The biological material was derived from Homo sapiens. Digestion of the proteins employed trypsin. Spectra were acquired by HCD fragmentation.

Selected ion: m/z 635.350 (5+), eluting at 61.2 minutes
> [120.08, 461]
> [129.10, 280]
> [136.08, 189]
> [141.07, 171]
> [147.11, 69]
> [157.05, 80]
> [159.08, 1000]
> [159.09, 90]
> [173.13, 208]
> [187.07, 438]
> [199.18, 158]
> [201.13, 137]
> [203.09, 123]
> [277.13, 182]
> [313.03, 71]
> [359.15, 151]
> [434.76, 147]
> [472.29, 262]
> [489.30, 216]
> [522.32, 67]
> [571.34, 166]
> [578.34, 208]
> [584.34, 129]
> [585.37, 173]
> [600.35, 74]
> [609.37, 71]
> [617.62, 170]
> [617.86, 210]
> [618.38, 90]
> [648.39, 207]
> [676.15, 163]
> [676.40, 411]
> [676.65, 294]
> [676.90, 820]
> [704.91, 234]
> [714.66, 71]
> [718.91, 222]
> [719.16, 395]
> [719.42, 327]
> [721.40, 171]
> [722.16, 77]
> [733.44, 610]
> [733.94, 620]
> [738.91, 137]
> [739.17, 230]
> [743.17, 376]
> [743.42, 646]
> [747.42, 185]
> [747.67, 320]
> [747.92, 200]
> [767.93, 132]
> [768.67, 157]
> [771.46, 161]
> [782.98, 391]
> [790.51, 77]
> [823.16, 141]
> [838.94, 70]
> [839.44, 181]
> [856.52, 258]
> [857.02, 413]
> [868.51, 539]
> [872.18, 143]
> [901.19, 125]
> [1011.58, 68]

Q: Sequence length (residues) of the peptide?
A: Peptide length = 29 residues.

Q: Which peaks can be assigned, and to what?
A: y(4) at 472.29; y(5) +I at 585.37; y(6) +W at 771.46; y(7) +P at 868.51; y(7)²⁺ at 434.76; y(10)²⁺ +GNK at 584.34; y(11)²⁺ +K at 648.39; y(12)²⁺ +G at 676.90; y(13)²⁺ +I at 733.44; y(13)³⁺ at 489.30; y(14)²⁺ +V at 782.98; y(14)³⁺ at 522.32; y(15)²⁺ +F at 856.52; y(15)³⁺ at 571.34; y(22)³⁺ at 823.16; y(23)³⁺ +F at 872.18; y(24)³⁺ +S at 901.19; b(2) +DA at 187.07; a(2) at 159.08; LS-CO internal at 173.13; LS internal at 201.13; imm F at 120.08; imm W at 159.09; y(13)²⁺ M+1 at 733.94; y(15)²⁺ M+1 at 857.02

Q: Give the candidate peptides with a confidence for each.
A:
1. DANGNSFATRLSNIFVIGKGNKPWISLPR (firm, 99%)

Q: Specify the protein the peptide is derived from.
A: Small ribosomal subunit protein eS4, X isoform (RPS4X, P62701), residues 212 to 240.

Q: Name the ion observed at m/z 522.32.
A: The m/z 522.32 peak is y(14)³⁺, meaning the last 14 residues (VIGKGNKPWISLPR), charge 3+.